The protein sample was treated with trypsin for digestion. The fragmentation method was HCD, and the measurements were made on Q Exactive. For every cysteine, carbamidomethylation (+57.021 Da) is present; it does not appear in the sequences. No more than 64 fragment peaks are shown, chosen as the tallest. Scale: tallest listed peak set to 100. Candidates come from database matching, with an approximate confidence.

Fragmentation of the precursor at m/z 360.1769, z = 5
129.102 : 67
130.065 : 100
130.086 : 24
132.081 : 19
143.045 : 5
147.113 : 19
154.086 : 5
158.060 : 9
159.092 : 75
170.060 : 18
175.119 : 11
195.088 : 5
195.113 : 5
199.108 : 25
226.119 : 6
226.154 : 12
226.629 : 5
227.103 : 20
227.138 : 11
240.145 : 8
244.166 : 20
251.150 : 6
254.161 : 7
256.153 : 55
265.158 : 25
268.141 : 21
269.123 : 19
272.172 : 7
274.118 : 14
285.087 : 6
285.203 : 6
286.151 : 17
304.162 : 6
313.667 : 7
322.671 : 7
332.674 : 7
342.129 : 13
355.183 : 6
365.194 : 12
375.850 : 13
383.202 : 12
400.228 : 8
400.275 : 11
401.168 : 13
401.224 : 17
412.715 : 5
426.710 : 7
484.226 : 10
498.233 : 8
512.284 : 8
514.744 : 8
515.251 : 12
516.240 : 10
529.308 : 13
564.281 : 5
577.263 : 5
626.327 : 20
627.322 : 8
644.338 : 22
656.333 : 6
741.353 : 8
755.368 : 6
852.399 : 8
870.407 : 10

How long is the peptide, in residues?
The peptide is 14 residues long.

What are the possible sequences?
#1 PEDRKPEDWDERPK: secure

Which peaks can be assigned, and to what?
129.102  y1-H2O
130.086  y1-NH3
147.113  y1
159.092  imm(W)
199.108  a2
226.154  y2-H2O
227.103  b2
227.138  y2-NH3
244.166  y2
254.161  internal RP
256.153  y4-H2O(2+)
265.158  y4(2+)
268.141  internal ER-H2O
285.203  internal RK
286.151  internal ER
313.667  b5(2+)
322.671  y5(2+)
342.129  b3
365.194  internal ERP-H2O
383.202  internal ERP
400.228  internal DRK
426.710  b7(2+)
484.226  b8(2+)
498.233  b4
512.284  y4-NH3
529.308  y4
577.263  b9(2+)
626.327  b5
644.338  y5

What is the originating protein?
Calnexin (CANX, P27824), residues 279 to 292.

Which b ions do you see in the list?
b2, b3, b4, b5, b7, b8 and b9.